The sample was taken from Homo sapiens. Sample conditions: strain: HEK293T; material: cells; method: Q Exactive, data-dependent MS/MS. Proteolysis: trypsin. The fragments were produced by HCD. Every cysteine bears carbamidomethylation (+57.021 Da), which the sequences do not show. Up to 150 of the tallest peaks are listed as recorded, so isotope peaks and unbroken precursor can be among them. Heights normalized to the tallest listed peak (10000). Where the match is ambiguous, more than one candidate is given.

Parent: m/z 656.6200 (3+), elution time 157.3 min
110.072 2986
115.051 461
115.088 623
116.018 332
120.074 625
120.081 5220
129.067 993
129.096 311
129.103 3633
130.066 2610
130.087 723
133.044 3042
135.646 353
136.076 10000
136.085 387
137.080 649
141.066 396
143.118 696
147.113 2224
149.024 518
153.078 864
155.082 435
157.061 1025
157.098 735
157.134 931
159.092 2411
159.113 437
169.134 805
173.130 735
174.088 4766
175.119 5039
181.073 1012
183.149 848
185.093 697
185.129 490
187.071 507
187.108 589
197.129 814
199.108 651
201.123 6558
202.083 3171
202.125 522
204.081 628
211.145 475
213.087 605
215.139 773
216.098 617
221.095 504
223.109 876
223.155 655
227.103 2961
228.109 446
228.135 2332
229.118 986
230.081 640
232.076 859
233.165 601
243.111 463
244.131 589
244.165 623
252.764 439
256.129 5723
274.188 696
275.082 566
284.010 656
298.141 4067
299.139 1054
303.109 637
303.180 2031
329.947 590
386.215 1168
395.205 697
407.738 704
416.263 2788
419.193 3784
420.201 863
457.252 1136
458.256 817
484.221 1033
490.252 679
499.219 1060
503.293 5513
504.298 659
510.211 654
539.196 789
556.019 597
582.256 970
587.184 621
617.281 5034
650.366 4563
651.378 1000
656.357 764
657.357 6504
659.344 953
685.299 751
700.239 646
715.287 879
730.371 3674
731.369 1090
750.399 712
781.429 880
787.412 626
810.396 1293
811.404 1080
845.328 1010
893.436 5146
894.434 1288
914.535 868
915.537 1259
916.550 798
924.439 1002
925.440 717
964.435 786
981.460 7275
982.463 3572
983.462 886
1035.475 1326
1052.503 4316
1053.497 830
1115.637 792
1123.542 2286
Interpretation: NSPEAWCAAGNCFSLQR
P(correct): 99%
Molecular formula: C82H122N26O27S2; Calculated mass: 1966.8414 Da; Mass error: -1.6 ppm; Intensity explained: 39%; Cleavages seen: 14 of 16; Source protein: Cell division cycle protein 27 homolog (CDC27, P30260); Species: Homo sapiens
Explained peaks: 120.081 imm(F); 133.044 imm(C(cam)); 159.092 imm(W); 174.088 a2; 175.119 y1; 202.083 b2; 243.111 internal-AGN; 298.141 internal-PEA; 299.139 b3; 303.180 y2; 416.263 y3; 484.221 internal-PEAW; 499.219 b5; 503.293 y4; 504.298 y4 M+1; 650.366 y5; 685.299 b6; 715.287 internal-PEAWCA; 810.396 y6; 811.404 y6 M+1; 845.328 b7; 924.439 y7; 925.440 y7 M+1; 964.435 y8-NH3; 981.460 y8; 982.463 y8 M+1; 983.462 y8 M+2; 1035.475 y9-NH3; 1052.503 y9; 1123.542 y10